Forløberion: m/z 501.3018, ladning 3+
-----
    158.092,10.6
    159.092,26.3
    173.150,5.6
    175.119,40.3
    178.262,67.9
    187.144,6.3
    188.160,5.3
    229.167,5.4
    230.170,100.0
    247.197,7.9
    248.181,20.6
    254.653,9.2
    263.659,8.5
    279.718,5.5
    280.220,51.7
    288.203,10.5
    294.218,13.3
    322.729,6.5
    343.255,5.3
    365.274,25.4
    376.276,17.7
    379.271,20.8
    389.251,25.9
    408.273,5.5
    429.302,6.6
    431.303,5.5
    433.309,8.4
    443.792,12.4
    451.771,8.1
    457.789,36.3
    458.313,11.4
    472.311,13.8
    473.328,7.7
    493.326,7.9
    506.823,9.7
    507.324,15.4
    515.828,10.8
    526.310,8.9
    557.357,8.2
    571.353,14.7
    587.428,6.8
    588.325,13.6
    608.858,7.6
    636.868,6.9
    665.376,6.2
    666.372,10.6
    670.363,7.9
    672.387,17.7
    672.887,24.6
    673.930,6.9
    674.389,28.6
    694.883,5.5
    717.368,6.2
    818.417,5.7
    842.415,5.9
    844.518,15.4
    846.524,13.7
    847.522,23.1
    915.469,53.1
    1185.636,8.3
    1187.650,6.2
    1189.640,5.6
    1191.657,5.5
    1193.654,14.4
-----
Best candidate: (+229.16)-K(+229.16)PTEVQWR - 99%
Mods: a TMT 6/10/11-plex tag on the N-terminus and a TMT 6/10/11-plex tag on K1
Calculated monoisotopic mass: 1500.8818 Da
Precursor error: +1.1 ppm
Labelled peaks:
-----
    158.092,10.6 = y1-NH3
    159.092,26.3 = Imm-W
    173.150,5.6 = unassigned
    175.119,40.3 = y1
    178.262,67.9 = unassigned
    187.144,6.3 = unassigned
    188.160,5.3 = unassigned
    229.167,5.4 = unassigned
    230.170,100.0 = tag ion
    247.197,7.9 = unassigned
    248.181,20.6 = unassigned
    254.653,9.2 = unassigned
    263.659,8.5 = unassigned
    279.718,5.5 = unassigned
    280.220,51.7 = unassigned
    288.203,10.5 = unassigned
    294.218,13.3 = b1^2
    322.729,6.5 = unassigned
    343.255,5.3 = unassigned
    365.274,25.4 = unassigned
    376.276,17.7 = unassigned
    379.271,20.8 = unassigned
    389.251,25.9 = unassigned
    408.273,5.5 = unassigned
    429.302,6.6 = unassigned
    431.303,5.5 = unassigned
    433.309,8.4 = unassigned
    443.792,12.4 = unassigned
    451.771,8.1 = unassigned
    457.789,36.3 = b4^2
    458.313,11.4 = unassigned
    472.311,13.8 = unassigned
    473.328,7.7 = unassigned
    493.326,7.9 = unassigned
    506.823,9.7 = unassigned
    507.324,15.4 = b5^2
    515.828,10.8 = unassigned
    526.310,8.9 = unassigned
    557.357,8.2 = unassigned
    571.353,14.7 = b6^2
    587.428,6.8 = b1
    588.325,13.6 = y4
    608.858,7.6 = unassigned
    636.868,6.9 = unassigned
    665.376,6.2 = unassigned
    666.372,10.6 = unassigned
    670.363,7.9 = unassigned
    672.387,17.7 = unassigned
    672.887,24.6 = unassigned
    673.930,6.9 = unassigned
    674.389,28.6 = unassigned
    694.883,5.5 = unassigned
    717.368,6.2 = y5
    818.417,5.7 = y6
    842.415,5.9 = unassigned
    844.518,15.4 = unassigned
    846.524,13.7 = unassigned
    847.522,23.1 = unassigned
    915.469,53.1 = y7
    1185.636,8.3 = unassigned
    1187.650,6.2 = unassigned
    1189.640,5.6 = unassigned
    1191.657,5.5 = unassigned
    1193.654,14.4 = unassigned
-----

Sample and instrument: The origin of the sample is Cricetulus griseus. Enzyme: trypsin. Fragmentation was carried out by HCD, with Orbitrap Fusion Lumos as the instrument.